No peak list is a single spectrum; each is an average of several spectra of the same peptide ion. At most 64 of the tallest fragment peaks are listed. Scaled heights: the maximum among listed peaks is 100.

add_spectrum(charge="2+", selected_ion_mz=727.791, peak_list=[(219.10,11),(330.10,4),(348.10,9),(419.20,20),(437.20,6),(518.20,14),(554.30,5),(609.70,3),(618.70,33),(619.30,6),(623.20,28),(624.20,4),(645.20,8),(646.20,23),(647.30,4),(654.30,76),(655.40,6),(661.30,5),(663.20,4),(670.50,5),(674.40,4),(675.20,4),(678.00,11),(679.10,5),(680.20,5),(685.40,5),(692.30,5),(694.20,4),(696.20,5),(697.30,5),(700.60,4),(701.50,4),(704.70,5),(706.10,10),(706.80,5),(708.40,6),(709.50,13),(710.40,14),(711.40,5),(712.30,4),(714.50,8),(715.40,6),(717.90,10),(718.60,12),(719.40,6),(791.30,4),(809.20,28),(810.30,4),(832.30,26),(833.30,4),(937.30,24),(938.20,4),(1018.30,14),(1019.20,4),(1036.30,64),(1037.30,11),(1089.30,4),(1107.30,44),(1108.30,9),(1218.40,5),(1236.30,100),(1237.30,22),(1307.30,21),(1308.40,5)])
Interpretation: FEC[+57.0215]GEGEQVAEAE
Probability: 99%
Mods: carbamidomethylation on C3; Calculated mass: 1453.5667 Da; Explained intensity: 63%; Bonds covered: 7 of 12; Taxon: Rattus norvegicus
Peak labels: y2 219.10, y3 348.10, y4 419.20, y5 518.20, y6 646.20, y8 832.30, b3 437.20, b5 623.20, b7 809.20, b8 937.30, b9 1036.30, b10 1107.30, b11 1236.30, y3-18 330.10, b7-18 791.30, b10-18 1089.30, b11-18 1218.40, y10 or b9-18 1018.30, y12 or b12 1307.30, p-18(2+) 718.60, b5 M+1 624.20, y6 M+1 647.30, b7 M+1 810.30, y8 M+1 833.30, b8 M+1 938.20, b9 M+1 1037.30, b10 M+1 1108.30, b11 M+1 1237.30

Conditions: organism=Rattus norvegicus. The fragments were produced by CID. Fragment masses are of low resolution, good to about 0.5 m/z.